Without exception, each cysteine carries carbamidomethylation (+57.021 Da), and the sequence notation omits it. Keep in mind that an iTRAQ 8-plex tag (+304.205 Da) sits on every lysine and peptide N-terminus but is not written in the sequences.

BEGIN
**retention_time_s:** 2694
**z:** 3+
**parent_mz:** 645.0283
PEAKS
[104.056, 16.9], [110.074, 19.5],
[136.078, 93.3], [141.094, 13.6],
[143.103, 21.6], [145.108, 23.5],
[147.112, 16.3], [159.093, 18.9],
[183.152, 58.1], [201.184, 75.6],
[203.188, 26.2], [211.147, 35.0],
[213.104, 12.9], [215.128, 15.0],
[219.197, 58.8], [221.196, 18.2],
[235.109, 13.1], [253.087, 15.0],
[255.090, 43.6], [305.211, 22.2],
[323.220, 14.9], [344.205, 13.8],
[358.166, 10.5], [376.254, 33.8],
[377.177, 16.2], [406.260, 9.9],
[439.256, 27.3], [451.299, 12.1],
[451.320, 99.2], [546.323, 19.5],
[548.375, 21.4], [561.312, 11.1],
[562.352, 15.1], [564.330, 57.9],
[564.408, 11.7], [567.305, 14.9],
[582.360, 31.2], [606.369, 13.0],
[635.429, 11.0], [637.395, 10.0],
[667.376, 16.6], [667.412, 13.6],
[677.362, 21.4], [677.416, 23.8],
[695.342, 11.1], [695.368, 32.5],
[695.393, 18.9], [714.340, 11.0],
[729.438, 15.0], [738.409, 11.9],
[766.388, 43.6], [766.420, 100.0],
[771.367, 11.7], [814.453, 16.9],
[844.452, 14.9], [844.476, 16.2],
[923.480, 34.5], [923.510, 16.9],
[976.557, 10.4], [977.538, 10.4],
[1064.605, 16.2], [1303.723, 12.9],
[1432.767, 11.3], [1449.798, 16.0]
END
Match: ATSMAPLIDFMK
Chance of being right: 99%
Modified residues: only the fixed ones
Formula: C73[13C]14H145N19[15N]2O23S2
Error: -2.2 ppm
Explained intensity: 34%
Stretches of unproven order: T2-S3, P6-L7
What each peak is:
mz,ion
451.32,y(1)
582.36,y(2)
729.44,y(3)
844.45,y(4)
376.25,b(1)
564.33,b(3)
695.37,b(4)
766.42,b(5)
976.56,b(7)
546.32,b(3)-H2O
677.36,b(4)-H2O
667.38,a(4)
738.41,a(5)
439.26,internal PLID
104.06,imm. M
305.21,whole tag

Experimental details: Material from Arachis hypogaea was analysed. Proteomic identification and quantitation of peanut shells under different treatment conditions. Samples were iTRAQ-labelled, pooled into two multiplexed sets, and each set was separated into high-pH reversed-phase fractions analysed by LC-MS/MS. Sample conditions: run type: fraction series; material: shell; extract: high-pH reversed-phase peptide fraction; itraq channels: mixed treatment conditions. Digest: trypsin. For these measurements the instrument was TripleTOF 5600.